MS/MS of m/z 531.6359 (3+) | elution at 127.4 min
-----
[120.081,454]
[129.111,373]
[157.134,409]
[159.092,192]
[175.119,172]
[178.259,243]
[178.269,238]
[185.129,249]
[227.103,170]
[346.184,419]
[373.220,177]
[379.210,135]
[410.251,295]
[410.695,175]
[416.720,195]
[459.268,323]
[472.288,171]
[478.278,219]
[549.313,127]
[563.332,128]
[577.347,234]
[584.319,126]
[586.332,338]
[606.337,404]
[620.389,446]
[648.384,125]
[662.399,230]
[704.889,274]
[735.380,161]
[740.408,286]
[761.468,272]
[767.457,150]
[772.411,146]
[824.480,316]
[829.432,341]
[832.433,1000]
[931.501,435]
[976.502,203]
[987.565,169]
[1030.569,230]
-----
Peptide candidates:
1. LAAGLHVVPEFLGNR 99%
Modified residues: none
Theoretical neutral mass: 1591.8835 Da
Precursor error: +1.5 ppm
Bond coverage: 11 of 14
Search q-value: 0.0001
Protein: L-ribulokinase protein (rtlK, Q2K6L9)
Protein positions: 376-390
Fragment matches:
120.081 → imm(F)
157.134 → a2
175.119 → y1
185.129 → b2
227.103 → int(PE)
346.184 → y3
379.210 → int(AGLH)
416.720 → y7^2
459.268 → y4
563.332 → b6
584.319 → y10^2
606.337 → y5
662.399 → b7
704.889 → y13^2
735.380 → y6
740.408 → y14^2
761.468 → b8
832.433 → y7
931.501 → y8
987.565 → b10
1030.569 → y9
Further peaks fit a co-eluting peptide: RVPGPLFGWNVTPR (3+), giving y3 373.220, b4 410.251, y4 472.288, y5 586.332, b6 620.389, b7 767.457, y6 772.411, b8 824.480, y7 829.432, y8 976.502

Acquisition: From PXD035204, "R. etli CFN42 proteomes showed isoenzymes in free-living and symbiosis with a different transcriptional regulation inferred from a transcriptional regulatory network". The biological material was derived from Rhizobium etli CFN 42. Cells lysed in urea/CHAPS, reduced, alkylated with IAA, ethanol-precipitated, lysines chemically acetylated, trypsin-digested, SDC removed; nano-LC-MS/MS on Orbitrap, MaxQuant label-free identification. Recorded for this sample: strain: CFN42; material: free-living cells; setting: free-living culture; time: 6 h growth; medium: minimal medium with ammonium chloride and succinate. Proteolysis: trypsin. Mass spectrometer LTQ, fragmentation HCD.